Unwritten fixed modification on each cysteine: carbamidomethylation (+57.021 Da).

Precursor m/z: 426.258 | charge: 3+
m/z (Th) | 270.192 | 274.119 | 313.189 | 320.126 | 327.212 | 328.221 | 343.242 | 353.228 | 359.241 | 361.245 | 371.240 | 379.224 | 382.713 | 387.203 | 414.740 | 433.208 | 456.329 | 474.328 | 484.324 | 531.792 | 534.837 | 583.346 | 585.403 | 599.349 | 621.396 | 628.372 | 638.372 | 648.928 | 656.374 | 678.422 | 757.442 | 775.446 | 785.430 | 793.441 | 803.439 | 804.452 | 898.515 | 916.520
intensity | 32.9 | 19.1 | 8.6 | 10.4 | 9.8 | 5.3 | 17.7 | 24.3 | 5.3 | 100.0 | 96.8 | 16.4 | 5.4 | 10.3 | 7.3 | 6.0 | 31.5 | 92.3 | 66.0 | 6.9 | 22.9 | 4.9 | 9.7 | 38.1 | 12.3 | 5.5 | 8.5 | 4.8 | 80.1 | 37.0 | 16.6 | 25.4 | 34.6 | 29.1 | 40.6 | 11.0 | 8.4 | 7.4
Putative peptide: RLTLDGFILTK
Probability correct: 0.99
Chemical formula: C59H101N15O16 | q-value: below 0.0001 | Protein match: Signal recognition particle protein (ffh, Q1D2W0) | Location: 248-258 | Species: Myxococcus xanthus | Precursor neutral mass: 1275.752 Da | Order not fixed by the main ion series: R1-L2, L9-K11
Interpreted peaks: 361.245 y3 +LTK, 474.328 y4 +I, 621.396 y5 +F, 678.422 y6 +G, 793.441 y7 +D, 270.192 b2 +RL, 371.240 b3 +T, 484.324 b4 +L, 599.349 b5 +D, 656.374 b6 +G, 803.439 b7 +F, 916.520 b8 +I, 353.228 b3-H2O, 785.430 b7-H2O, 898.515 b8-H2O, 343.242 a3, 456.329 a4, 775.446 a7, 320.126 internal-DGF, 328.221 internal-LTL, 433.208 internal-LDGF

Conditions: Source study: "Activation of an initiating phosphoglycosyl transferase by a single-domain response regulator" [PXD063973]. Biological source: Myxococcus xanthus DK 1622. Proteolysis was carried out with trypsin. Instrument: Orbitrap Exploris 480, HCD.